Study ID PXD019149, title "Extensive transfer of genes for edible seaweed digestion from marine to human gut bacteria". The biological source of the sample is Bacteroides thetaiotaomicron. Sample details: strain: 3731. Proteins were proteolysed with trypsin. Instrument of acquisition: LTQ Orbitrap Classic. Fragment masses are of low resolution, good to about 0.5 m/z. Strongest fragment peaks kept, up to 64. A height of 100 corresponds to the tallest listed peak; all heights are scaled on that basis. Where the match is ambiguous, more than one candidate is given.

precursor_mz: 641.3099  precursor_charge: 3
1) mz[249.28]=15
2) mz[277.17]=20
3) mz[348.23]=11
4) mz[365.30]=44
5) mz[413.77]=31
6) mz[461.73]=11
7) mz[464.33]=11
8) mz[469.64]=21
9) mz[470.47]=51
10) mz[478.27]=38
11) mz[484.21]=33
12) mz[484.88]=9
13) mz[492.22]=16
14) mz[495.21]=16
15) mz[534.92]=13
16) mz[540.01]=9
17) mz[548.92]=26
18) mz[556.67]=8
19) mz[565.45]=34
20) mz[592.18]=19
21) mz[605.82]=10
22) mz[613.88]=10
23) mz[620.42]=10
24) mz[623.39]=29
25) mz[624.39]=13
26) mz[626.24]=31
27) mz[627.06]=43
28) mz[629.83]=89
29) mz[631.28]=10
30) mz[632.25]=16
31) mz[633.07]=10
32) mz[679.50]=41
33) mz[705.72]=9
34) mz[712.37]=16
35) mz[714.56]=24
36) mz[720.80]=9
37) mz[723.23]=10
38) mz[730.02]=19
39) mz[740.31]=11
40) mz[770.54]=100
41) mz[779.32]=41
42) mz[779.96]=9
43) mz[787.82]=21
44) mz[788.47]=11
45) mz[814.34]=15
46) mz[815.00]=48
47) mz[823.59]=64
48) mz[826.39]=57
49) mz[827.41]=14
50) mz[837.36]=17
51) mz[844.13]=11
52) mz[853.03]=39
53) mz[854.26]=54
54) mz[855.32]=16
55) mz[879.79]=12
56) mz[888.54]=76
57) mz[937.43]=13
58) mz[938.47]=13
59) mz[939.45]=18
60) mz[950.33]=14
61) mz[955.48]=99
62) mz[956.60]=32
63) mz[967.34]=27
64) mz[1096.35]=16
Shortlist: {"YLAFMNNIENM[+15.9949]TVFAK": "99%"}
Modifications: oxidation on M11
Molecular formula: C87H132N20O25S2
Monoisotopic mass: 1920.9114 Da
Matched intensity: 67%
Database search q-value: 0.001
From protein: Rubrerythrin (rbr, A0A0P0FUT1)
Measured neutral mass: 1920.908 Da
Residues whose order the peaks leave open: Y1-L2
Interpreted peaks:
b2: 277.17
b3: 348.23
y3: 365.30
y7^2: 413.77
y4: 464.33
y8^2: 478.27
b8^2: 484.21
b4: 495.21
y9^2: 534.92
b9^2: 548.92
y5: 565.45
y10^2: 592.18
b10^2: 605.82
b5: 626.24
b11^2: 679.50
y6: 712.37
y12^2: 714.56
b6-17: 723.23
b12^2: 730.02
b6: 740.31
b13-18^2: 770.54
b13^2: 779.32
y13^2: 787.82
y14^2: 823.59
y7: 826.39
y7+i: 827.41
b7-17: 837.36
b14^2: 853.03
b7: 854.26
b7+i: 855.32
b15^2: 888.54
y8: 955.48
y8+i: 956.60
b8: 967.34
b9: 1096.35